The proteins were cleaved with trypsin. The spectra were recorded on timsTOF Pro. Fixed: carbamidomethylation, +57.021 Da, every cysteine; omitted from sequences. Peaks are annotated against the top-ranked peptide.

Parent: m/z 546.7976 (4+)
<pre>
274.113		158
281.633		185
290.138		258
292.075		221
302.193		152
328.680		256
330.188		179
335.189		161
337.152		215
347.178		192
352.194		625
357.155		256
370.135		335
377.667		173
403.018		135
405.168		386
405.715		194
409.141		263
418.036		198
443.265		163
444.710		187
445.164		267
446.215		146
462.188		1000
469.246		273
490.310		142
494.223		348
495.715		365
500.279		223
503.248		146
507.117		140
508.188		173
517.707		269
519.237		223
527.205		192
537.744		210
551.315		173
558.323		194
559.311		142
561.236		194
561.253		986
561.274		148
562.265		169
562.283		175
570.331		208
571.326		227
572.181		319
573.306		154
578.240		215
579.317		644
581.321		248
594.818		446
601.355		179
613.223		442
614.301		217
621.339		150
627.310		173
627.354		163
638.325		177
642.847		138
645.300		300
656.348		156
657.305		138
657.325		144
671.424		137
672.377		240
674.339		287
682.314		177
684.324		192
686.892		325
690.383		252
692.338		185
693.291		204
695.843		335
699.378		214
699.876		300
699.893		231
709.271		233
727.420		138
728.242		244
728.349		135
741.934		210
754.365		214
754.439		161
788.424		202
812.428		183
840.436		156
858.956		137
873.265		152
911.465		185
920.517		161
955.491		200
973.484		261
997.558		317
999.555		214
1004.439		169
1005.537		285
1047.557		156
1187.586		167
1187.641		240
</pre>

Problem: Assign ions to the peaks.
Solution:
290.138 → y2
405.168 → y3
462.188 → y4
561.253 → y5
674.339 → y6
997.558 → y9
352.194 → b3
579.317 → b5
840.436 → b7
469.246 → b8++
1187.641 → b10
642.847 → b11++
699.378 → b12++
1005.537 → b18++
445.164 → y4-NH3
657.325 → y6-NH3
559.311 → y10-NH3++
858.956 → y15-NH3++
562.283 → b5-NH3
690.383 → b12-H2O++
812.428 → a7
699.876 → b12++ 13C

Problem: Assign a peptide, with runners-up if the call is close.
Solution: ITHVQFNPIHPIIIVGDDR, 99%

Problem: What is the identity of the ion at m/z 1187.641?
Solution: Assignment for m/z 1187.641: b10, i.e. the first 10 residues (ITHVQFNPIH), charge 1+.

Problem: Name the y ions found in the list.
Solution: y2, y3, y4, y5, y6 and y9.